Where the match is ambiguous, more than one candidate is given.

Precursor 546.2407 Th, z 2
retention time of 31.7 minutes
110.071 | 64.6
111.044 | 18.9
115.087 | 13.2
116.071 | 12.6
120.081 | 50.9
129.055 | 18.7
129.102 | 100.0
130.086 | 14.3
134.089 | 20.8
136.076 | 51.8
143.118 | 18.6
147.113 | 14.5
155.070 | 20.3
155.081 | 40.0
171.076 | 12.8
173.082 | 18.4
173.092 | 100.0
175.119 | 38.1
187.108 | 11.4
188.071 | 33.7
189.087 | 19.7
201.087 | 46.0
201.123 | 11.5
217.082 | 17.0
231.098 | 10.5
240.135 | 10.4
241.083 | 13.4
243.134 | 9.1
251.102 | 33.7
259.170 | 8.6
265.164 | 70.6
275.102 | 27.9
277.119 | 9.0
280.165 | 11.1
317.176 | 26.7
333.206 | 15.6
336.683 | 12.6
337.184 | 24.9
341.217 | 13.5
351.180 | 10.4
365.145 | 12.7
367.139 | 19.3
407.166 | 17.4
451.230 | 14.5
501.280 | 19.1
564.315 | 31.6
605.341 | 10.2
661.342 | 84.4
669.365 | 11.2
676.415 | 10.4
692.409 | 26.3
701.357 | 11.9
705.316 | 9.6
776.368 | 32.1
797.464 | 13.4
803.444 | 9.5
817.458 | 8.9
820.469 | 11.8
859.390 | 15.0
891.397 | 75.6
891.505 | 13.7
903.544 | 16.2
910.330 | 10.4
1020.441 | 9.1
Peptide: AEDDARTQW
Confidence: confident, 99%
Molecular formula: C45H66N14O18; Calculated mass: 1090.4680 Da; Species: Homo sapiens; Neutral mass: 1090.467 Da; Stretches of unproven order: A5-W9
Peak labels:
a(2)	173.092
b(2)	201.087
y(5)	661.342
y(6)	776.368
y(7)	891.397
y(8)	1020.441
Probable second peptide in the scan: EAAQKFLER, charge 2, m/z 546.30; its peaks: y(1) 175.119, y(4) 564.315, y(5) 692.409, y(6) 820.469, y(7) 891.505

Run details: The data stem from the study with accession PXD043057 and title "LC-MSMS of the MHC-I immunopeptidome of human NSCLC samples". Species: Homo sapiens. Experimental condition: material: lung tumor tissue; clinical group: non-small cell lung carcinoma; extract: MHC class I immunoprecipitation (W6/32), eluted peptides. Enzyme field: none; sample not digested. Mass spectrometer used: orbitrap.